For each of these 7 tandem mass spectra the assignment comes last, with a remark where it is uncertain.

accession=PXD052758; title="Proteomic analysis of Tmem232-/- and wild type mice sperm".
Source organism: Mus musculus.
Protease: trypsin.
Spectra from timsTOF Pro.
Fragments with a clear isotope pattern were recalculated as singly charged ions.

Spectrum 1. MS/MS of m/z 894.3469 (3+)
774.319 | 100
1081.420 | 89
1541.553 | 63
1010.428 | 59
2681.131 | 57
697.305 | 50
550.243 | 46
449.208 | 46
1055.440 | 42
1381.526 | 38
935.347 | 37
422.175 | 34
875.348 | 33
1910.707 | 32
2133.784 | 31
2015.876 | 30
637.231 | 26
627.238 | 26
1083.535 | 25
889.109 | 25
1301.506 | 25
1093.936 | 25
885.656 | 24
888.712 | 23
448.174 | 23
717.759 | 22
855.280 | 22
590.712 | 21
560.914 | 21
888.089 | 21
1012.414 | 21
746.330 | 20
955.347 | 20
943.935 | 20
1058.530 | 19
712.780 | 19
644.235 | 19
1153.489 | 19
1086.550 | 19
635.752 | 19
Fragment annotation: 422.175 -> y3+, 550.243 -> y4+, 697.305 -> y5+, 746.330 -> a6+, 774.319 -> b6+, 1010.428 -> y8+, 1081.420 -> b8+, 1301.506 -> y10+
Top candidate: C[Carbamidomethyl]HESFLC[Carbamidomethyl]FNGQC[Carbamidomethyl]MDPTFQC[Carbamidomethyl]SR
Confidence: probable, 90%
Competing matches: nothing close
Calculated mass: 2680.0386 Da; Error: -7.3 ppm; Explained intensity: 32%; Observed mass: 2680.019 Da

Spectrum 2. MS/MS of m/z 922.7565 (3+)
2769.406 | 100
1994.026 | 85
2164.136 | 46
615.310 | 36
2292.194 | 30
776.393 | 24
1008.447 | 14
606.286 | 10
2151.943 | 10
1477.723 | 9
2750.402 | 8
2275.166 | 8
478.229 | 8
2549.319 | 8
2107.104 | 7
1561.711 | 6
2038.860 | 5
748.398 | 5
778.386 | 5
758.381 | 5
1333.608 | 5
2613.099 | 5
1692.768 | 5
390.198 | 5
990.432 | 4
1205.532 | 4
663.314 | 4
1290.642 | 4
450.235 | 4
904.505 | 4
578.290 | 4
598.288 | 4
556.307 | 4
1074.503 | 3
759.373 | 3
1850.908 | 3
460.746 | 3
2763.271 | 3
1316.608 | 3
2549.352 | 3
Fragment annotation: 390.198 -> y3+, 598.288 -> y5-NH3+, 615.310 -> y5+, 990.432 -> b8-H2O+, 1008.447 -> b8+, 1074.503 -> y9+, 1205.532 -> y10+, 1333.608 -> b11+, 1561.711 -> b13+, 1692.768 -> b14+, 2038.860 -> b17+, 2151.943 -> b18+
Top candidate: ETNKYEGWPEVVEMEGC[Carbamidomethyl]IPQKQD
Confidence: probable, 90%
Competing matches: nothing close
Calculated mass: 2765.2313 Da; Error: +5.9 ppm; Explained intensity: 20%; Observed mass: 2765.248 Da

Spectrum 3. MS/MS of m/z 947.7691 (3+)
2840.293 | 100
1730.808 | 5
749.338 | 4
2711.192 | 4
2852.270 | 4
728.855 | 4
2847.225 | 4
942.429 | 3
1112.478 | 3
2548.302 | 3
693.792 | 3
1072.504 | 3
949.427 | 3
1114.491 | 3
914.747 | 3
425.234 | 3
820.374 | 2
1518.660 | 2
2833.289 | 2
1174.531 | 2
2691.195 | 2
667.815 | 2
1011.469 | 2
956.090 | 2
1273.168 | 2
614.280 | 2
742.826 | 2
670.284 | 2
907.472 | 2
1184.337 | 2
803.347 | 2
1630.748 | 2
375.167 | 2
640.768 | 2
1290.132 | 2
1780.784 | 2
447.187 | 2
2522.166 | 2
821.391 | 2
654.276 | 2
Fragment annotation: 375.167 -> y5++, 425.234 -> b4+, 728.855 -> b13++, 749.338 -> y5+, 803.347 -> y6-NH3+, 820.374 -> y6+, 914.747 -> y22+++, 949.427 -> y7+, 1011.469 -> b17++, 1072.504 -> b9+, 1112.478 -> y8+
Top candidate: VPDITEC[Carbamidomethyl]KEGDVLC[Carbamidomethyl]IYEAEMQWR
Confidence: probable, 90%
Competing matches: nothing close
Calculated mass: 2840.2819 Da; Error: +1.2 ppm; Explained intensity: 15%; Observed mass: 2840.285 Da

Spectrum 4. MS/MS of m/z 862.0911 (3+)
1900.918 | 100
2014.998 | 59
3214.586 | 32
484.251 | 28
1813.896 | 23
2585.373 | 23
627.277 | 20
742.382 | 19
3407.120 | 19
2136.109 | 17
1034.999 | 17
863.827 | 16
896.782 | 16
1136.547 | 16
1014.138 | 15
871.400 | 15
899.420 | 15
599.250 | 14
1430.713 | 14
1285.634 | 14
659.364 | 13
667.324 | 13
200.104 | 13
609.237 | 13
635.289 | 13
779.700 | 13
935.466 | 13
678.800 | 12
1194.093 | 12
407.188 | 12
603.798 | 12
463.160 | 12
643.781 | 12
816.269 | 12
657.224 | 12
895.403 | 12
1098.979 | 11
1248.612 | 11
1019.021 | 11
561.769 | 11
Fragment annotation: 200.104 -> b2+, 659.364 -> y5+, 667.324 -> b6-NH3+, 1136.547 -> y20++, 1248.612 -> y22-NH3++, 1285.634 -> y10+, 1813.896 -> y16+, 1900.918 -> y17+
Top candidate: AQLEEISGDGSLVFHVENFDHLK
Confidence: probable, 90%
Competing matches: nothing close
Calculated mass: 2583.2605 Da; Error: -3.5 ppm; Explained intensity: 28%; Observed mass: 2583.251 Da

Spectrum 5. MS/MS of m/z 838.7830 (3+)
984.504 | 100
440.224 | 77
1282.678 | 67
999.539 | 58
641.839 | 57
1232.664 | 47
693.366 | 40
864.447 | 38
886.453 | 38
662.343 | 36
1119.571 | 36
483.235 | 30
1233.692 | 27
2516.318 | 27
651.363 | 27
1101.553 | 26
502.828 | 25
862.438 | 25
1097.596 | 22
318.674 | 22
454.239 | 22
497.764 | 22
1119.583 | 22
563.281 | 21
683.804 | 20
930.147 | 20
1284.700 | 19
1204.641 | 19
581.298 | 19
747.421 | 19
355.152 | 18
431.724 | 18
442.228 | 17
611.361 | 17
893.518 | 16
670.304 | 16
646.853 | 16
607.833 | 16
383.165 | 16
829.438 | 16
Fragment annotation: 431.724 -> b8++, 440.224 -> b4+, 607.833 -> b12-H2O++, 641.839 -> y11++, 662.343 -> int PWLGHA, 747.421 -> b7+, 829.438 -> y7+, 862.438 -> b8+, 886.453 -> y8+, 999.539 -> y9+, 1101.553 -> b11-H2O+, 1119.583 -> b11+, 1232.664 -> b12+, 1282.678 -> y11+
Top candidate: RPGEPPLDLGSIPWLGHALEFGR
Confidence: probable, 90%
Competing matches: nothing close
Calculated mass: 2513.3179 Da; Error: +3.7 ppm; Explained intensity: 44%; Observed mass: 2513.327 Da

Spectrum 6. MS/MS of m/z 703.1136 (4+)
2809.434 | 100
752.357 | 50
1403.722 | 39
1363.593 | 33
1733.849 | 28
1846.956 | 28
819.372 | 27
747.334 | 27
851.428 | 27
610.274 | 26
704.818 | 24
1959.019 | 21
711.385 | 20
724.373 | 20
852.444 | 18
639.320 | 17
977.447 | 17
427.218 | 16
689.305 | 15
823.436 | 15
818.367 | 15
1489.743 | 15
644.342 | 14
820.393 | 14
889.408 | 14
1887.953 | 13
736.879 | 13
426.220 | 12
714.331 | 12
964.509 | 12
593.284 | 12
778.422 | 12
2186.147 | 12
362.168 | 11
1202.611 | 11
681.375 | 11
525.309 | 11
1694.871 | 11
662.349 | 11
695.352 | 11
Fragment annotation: 426.220 -> b8++, 610.274 -> y4+, 711.385 -> b13++, 747.334 -> y5+, 752.357 -> b7+, 818.367 -> y6+, 823.436 -> a8+, 851.428 -> b8+, 852.444 -> b15-NH3++, 889.408 -> y7+, 964.509 -> b9+, 1202.611 -> y10+, 1489.743 -> y12+, 1959.019 -> y16+, 2186.147 -> y19+, 2809.434 -> prec+
Top candidate: GRHIC[Carbamidomethyl]GAVLIDKTWLLSAAHC[Carbamidomethyl]FQR
Confidence: probable, 90%
Competing matches: nothing close
Calculated mass: 2808.4428 Da; Error: -6.2 ppm; Explained intensity: 48%; Observed mass: 2808.425 Da

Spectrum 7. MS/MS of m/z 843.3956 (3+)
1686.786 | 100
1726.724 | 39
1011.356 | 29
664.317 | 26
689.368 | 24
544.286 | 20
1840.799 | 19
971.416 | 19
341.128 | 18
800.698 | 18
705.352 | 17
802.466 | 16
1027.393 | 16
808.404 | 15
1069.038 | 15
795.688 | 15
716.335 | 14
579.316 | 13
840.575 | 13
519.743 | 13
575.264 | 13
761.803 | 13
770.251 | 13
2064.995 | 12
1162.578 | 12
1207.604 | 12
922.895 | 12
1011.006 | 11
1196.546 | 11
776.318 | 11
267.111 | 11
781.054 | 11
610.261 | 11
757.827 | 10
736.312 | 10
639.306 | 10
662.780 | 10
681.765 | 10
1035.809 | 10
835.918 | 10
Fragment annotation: 267.111 -> b2+, 610.261 -> b10-H2O++, 662.780 -> b11++, 689.368 -> y7+, 802.466 -> y8+, 1726.724 -> b14+
Top candidate: HEAYGEC[Carbamidomethyl]YKVSC[Carbamidomethyl]LEIPGPHGPK
Confidence: possible, 60%
Competing matches: something unlisted (possible, 40%)
Observed mass: 2527.165 Da